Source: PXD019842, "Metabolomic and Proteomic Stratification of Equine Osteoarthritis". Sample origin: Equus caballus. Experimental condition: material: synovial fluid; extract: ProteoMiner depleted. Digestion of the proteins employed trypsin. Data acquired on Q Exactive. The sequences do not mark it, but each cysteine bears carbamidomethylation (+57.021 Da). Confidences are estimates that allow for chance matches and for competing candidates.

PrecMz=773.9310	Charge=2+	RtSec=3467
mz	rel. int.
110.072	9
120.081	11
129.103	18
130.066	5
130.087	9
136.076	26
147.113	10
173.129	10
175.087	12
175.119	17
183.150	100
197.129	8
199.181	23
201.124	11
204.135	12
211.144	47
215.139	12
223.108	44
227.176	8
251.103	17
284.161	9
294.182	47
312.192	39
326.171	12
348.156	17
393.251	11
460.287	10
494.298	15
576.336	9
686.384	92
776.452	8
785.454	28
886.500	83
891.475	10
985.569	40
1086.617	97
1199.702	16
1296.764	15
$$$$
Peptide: SYPITVTVPEVVSR
Chance of being right: 99%
Could also be: nothing close
Modified residues: none; Molecular formula: C70H115N17O22; Calculated mass: 1545.8403 Da; Error: +4.6 ppm; Cleavages seen: 9 of 13; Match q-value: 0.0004; From protein: Clusterin (CLU, Q29482); Residues: 412-425; Organism: Equus caballus; Termini: one end was not made by the enzyme
Ion assignments: immonium Y at 136.076; internal TV-CO at 173.129; y1 at 175.119; internal PI-CO at 183.150; internal VP at 197.129; internal TV at 201.124; internal PI at 211.144; internal IT at 215.139; a2 at 223.108; b2 at 251.103; internal PIT-H2O at 294.182; internal PIT at 312.192; internal VPE at 326.171; b3 at 348.156; y4 at 460.287; y6 at 686.384; y7 at 785.454; y8 at 886.500; y9 at 985.569; y10 at 1086.617; y11 at 1199.702; y12 at 1296.764